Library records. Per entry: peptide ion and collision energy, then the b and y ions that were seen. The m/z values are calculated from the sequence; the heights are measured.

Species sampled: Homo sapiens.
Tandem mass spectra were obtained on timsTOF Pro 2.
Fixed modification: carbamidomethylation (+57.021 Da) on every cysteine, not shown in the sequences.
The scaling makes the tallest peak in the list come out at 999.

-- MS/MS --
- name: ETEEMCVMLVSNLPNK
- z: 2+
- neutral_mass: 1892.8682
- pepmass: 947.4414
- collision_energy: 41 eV
# peak_mz,Relative intensity,Ion
358.208,502,y3
489.183,659,b4
620.223,999,b5
672.367,947,y6
771.436,779,y7
884.520,654,y8
1010.363,392,b8
1015.560,633,y9

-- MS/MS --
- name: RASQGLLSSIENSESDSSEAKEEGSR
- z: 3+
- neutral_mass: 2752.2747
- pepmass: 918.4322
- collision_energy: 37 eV
# peak_mz,Relative intensity,Ion
577.258,966,y5
597.765,910,y11^2
613.342,918,b6
726.426,634,b7
813.458,699,b8
900.490,983,b9
905.432,901,y8
927.403,999,y17^2
970.919,820,y18^2
992.464,625,y9
1079.496,634,y10
1674.793,894,b16

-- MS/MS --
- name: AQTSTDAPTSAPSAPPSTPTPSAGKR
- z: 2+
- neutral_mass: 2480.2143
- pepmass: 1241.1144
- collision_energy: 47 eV
# peak_mz,Relative intensity,Ion
303.214,999,y2
615.357,575,y6
914.505,470,y9
1001.537,679,y10
1450.765,392,y15

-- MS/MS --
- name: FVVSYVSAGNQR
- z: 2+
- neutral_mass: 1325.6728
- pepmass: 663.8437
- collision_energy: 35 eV
# peak_mz,Relative intensity,Ion
247.144,285,b2
303.178,304,y2
346.213,243,b3
433.245,187,b4
474.242,180,y4
545.279,262,y5
596.308,164,b5
632.311,999,y6
731.379,555,y7
894.443,104,y8
981.475,195,y9
1080.543,19,y10

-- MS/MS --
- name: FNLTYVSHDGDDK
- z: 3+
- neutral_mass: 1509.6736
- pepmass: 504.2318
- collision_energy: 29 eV
# peak_mz,Relative intensity,Ion
262.119,320,b2
343.641,466,y6^2
375.203,369,b3
434.188,517,y4
436.691,502,y8^2
476.250,444,b4
518.223,63,y9^2
549.215,296,y5
567.764,24,b10^2
568.746,310,y10^2
625.278,446,b11^2
625.288,347,y11^2
682.310,279,y12^2
682.791,340,b12^2
686.274,434,y6
773.306,999,y7
825.414,352,b7
872.374,560,y8
1035.438,257,y9
1077.500,301,b9
1136.485,194,y10

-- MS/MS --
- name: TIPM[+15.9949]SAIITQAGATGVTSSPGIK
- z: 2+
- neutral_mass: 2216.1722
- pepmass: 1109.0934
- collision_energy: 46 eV
# peak_mz,Relative intensity,Ion
588.335,999,y6
689.383,742,y7
730.380,857,b7
843.464,790,b8
845.473,716,y9
944.512,736,b9
946.520,844,y10
1074.579,574,y12

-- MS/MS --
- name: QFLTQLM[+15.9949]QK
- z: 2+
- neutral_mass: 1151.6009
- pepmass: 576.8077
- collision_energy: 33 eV
# peak_mz,Relative intensity,Ion
275.171,627,y2
276.134,444,b2
422.207,403,y3
490.266,441,b4
535.291,999,y4
663.349,602,y5
764.397,725,y6
877.481,375,y7
878.444,233,b7
1024.550,318,y8

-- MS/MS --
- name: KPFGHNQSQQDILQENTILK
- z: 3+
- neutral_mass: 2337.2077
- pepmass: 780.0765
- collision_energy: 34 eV
# peak_mz,Relative intensity,Ion
373.223,595,b3
373.281,130,y3
448.722,504,b8^2
512.752,899,b9^2
536.324,712,y9^2
567.304,430,b5
576.781,917,b10^2
588.372,525,y5
634.294,981,b11^2
681.347,252,b6
690.836,864,b12^2
717.414,873,y6
747.378,656,b13^2
809.405,521,b7
811.408,708,b14^2
845.473,999,y7
875.929,760,b15^2
896.437,495,b8
958.557,582,y8
1024.496,261,b9
1071.641,352,y9
1105.564,552,y19^2
1186.668,248,y10
1267.581,365,b11

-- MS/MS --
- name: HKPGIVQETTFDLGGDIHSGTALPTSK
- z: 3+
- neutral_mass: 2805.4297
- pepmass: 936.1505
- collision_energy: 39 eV
# peak_mz,Relative intensity,Ion
266.161,799,b2
267.163,893,b5^2
335.193,919,y3
432.245,799,y4
632.388,533,b6
677.344,859,b12^2
733.886,813,b13^2
774.436,579,y8
848.420,593,b16^2
973.492,999,b18^2
1188.103,420,b23^2
1271.145,966,y25^2
1283.659,506,y13
1340.680,679,y14
1353.680,246,b12

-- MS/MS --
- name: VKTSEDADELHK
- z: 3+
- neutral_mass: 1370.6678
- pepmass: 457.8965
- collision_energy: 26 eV
# peak_mz,Relative intensity,Ion
522.236,423,y9^2
545.293,999,b5
572.759,625,y10^2
636.807,648,y11^2
660.320,283,b6
712.362,513,y6
827.389,706,y7
846.384,360,b8
975.427,274,b9
1144.512,544,y10

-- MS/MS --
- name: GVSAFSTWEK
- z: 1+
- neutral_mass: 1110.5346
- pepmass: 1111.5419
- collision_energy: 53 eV
# peak_mz,Relative intensity,Ion
462.235,999,y3
563.282,969,y4
650.314,497,y5
797.383,261,y6
836.394,532,b8
868.420,541,y7
965.436,374,b9